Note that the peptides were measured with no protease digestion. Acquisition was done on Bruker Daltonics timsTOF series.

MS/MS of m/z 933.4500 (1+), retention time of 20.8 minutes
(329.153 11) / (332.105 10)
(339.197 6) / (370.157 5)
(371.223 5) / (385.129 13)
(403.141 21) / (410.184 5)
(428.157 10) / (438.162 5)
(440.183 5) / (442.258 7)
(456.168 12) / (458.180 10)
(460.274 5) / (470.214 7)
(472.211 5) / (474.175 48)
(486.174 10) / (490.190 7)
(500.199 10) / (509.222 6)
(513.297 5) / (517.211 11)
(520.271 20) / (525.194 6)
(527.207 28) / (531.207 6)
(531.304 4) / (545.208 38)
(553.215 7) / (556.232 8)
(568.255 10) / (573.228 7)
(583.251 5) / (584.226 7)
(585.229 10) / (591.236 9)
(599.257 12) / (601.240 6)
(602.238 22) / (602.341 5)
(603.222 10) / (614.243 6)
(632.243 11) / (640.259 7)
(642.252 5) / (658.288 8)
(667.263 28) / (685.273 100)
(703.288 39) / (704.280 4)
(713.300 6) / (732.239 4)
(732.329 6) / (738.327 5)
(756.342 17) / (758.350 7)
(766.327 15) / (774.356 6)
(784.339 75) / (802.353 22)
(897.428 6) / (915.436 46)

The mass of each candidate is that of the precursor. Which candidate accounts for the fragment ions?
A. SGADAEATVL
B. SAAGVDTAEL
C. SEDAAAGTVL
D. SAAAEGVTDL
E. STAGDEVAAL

C fits best.

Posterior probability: 0.99
Marked peaks: 332.105 = b3 | 371.223 = y4-H2O | 403.141 = b4 | 442.258 = y5-H2O | 456.168 = b5-H2O | 460.274 = y5 | 474.175 = b5 | 513.297 = y6-H2O | 517.211 = a6 | 527.207 = b6-H2O | 531.304 = y6 | 545.208 = b6 | 584.226 = b7-H2O | 602.238 = b7 | 602.341 = y7 | 685.273 = b8-H2O | 703.288 = b8 | 704.280 = b8 isotope | 774.356 = a9 | 784.339 = b9-H2O | 802.353 = b9 | 915.436 = precursor-H2O